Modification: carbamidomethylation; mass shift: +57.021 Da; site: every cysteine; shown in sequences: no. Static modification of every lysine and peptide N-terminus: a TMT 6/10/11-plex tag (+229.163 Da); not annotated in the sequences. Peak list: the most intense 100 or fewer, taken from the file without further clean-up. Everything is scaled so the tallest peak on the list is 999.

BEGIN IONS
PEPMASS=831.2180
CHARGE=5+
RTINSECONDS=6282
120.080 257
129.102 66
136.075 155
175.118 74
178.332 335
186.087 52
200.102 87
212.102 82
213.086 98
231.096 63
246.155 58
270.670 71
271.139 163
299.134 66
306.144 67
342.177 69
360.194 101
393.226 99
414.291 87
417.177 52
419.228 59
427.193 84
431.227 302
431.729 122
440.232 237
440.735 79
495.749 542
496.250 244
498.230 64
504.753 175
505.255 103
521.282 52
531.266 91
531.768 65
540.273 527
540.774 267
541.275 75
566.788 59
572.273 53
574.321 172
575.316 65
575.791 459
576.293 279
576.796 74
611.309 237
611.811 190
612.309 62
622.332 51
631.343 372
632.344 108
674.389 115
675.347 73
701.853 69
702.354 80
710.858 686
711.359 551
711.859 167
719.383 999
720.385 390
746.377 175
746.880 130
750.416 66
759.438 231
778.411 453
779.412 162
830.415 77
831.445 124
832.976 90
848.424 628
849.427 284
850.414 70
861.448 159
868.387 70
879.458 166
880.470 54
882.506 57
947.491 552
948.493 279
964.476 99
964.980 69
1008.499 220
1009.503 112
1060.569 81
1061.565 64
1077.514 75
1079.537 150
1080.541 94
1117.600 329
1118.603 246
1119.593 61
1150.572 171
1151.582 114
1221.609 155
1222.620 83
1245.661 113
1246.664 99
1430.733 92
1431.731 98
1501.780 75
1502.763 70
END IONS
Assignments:
| m/z | ion |
|---|---|
| 175.118 | y1 +R |
| 246.155 | y2 +A |
| 393.226 | y3 +F |
| 521.282 | y4 +Q |
| 622.332 | y5 +T |
| 719.383 | y6 +P |
| 360.194 | y6²⁺ |
| 848.424 | y7 +E |
| 947.491 | y8 +V |
| 1060.569 | y9 +L |
| 1117.600 | y10 +G |
| 1245.661 | y11 +Q |
| 1430.733 | y13 +GQ |
| 1501.780 | y14 +A |
| 964.476 | y18²⁺ |
| 414.291 | b2 +AL |
| 574.321 | b3 +C |
| 631.343 | b4 +G |
| 778.411 | b5 +F |
| 879.458 | b6 +T |
| 1008.499 | b7 +E |
| 1079.537 | b8 +A |
| 1150.572 | b9 +A |
| 1221.609 | b10 +A |
| 702.354 | y6-NH3 |
| 850.414 | y16-NH3²⁺ |
| 861.448 | b6-H2O |
| 750.416 | a5 |
| 186.087 | int GQ |
| 200.102 | int AQ |
| 212.102 | int PN |
| 213.086 | int DP |
| 231.096 | int TE |
| 271.139 | int AAQ |
| 299.134 | int PNS |
| 306.144 | int GFT |
| 342.177 | int AAAQ |
| 419.228 | int AAYL |
| 427.193 | int PNSQ |
| 498.230 | int PNSQA |
| 120.080 | imm F |
| 136.075 | imm Y |
| 632.344 | b4+i |
| 720.385 | y6+i |
| 779.412 | b5+i |
| 849.427 | y7+i |
| 948.493 | y8+i |
| 964.980 | y18²⁺+i |
| 1009.503 | b7+i |
| 1061.565 | y9+i |
| 1080.541 | b8+i |
| 1118.603 | y10+i |
| 1151.582 | b9+i |
| 1222.620 | b10+i |
| 1246.664 | y11+i |
| 1431.731 | y13+i |
Top hit: ALCGFTEAAAQAAYLVGVSDPNSQAGQQGLVEPTQFAR (confident, 99%)
Formula: C178[13C]4H284N49[15N]O59S
Calculated monoisotopic mass: 4151.0585 Da
Cleavages seen: 23 of 37
Protein match: Talin-1 (TLN1, Q9Y490)
Protein's organism: Homo sapiens

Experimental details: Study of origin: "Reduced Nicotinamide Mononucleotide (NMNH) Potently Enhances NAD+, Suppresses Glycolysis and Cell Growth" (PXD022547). The analysed material came from Homo sapiens. The digesting enzyme was trypsin. Which instrument and fragmentation? Orbitrap Fusion Lumos and HCD.